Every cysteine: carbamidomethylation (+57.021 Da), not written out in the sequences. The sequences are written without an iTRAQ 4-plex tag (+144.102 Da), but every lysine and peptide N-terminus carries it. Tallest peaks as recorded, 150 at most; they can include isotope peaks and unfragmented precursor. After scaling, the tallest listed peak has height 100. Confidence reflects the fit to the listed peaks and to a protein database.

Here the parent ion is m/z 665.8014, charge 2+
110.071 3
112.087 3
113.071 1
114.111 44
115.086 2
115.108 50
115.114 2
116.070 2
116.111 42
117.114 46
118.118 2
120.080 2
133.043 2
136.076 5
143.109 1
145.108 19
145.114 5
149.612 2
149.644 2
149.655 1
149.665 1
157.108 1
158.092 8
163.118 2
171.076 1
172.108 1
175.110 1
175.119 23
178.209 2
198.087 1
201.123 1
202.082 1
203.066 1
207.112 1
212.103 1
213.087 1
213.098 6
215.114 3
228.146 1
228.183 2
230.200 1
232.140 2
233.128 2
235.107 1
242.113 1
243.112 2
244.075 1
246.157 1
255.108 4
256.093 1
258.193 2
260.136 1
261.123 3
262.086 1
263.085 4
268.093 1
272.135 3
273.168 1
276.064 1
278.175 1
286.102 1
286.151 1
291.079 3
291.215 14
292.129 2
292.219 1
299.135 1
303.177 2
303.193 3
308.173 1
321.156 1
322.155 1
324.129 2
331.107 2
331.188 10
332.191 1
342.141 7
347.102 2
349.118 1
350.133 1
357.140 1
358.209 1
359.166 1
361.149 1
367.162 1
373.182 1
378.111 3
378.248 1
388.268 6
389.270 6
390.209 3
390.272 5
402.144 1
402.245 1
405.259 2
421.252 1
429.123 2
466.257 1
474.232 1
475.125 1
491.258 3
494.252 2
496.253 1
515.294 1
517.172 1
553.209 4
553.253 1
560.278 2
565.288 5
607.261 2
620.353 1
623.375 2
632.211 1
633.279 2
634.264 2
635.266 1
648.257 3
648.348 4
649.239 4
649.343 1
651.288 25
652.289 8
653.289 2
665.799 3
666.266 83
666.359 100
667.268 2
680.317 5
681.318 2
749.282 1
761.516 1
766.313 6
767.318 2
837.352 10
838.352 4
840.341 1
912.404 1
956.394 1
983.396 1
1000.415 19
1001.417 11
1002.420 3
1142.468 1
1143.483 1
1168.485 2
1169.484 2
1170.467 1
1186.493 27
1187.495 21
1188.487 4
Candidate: WYADCTSAGR
Match confidence: 99%
Error: -0.8 ppm
Bond coverage: 9 of 9
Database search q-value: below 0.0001
From protein: Macrophage mannose receptor 1 (Mrc1, Q61830)
Location: 178-187
Taxon: Mus musculus
Fragment annotation: 115.108 (reporter ion); 117.114 (reporter ion); 114.111 (reporter ion); 116.111 (reporter ion); 651.288 (y6); 175.119 (y1); 145.108 (tag ion); 1000.415 (y9); 1001.417 (y9 M+1); 331.188 (b1); 837.352 (y8); 158.092 (y1-NH3); 652.289 (y6 M+1); 766.313 (y7); 136.076 (immonium Y); 680.317 (b4); 565.288 (b3); 838.352 (y8 M+1); 112.087 (immonium R-NH3); 665.799 (p 2+); 491.258 (y5); 215.114 (y2-NH3); 390.209 (y4); 303.193 (a1); 1002.420 (y9 M+2); 232.140 (y2); 303.177 (y3); 681.318 (b4 M+1); 634.264 (y6-NH3); 767.318 (y7 M+1); 115.114 (reporter ion); 331.107 (CTS-H2O internal); 347.102 (ADC internal); 494.252 (b2); 133.043 (immonium C(cam)); 633.279 (y6-H2O); 118.118 (reporter ion M+1); 653.289 (y6 M+2); 276.064 (DC internal); 373.182 (y4-NH3); 840.341 (b5); 157.108 (y1-H2O); 474.232 (y5-NH3); 332.191 (b1 M+1); 749.282 (y7-NH3); 286.151 (y3-NH3); 983.396 (y9-NH3); 349.118 (CTS internal); 262.086 (CT internal); 235.107 (YA internal); 466.257 (a2); 244.075 (CT-H2O internal); 350.133 (YAD internal); 635.266 (y6-NH3 M+1); 207.112 (YA-CO internal)

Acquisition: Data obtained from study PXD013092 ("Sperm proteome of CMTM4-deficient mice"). Sample organism: Mus musculus. Sample details: material: sperm; itraq mix: Cmtm4 knockout and wild type. Enzyme: trypsin. The spectra were recorded on Q Exactive.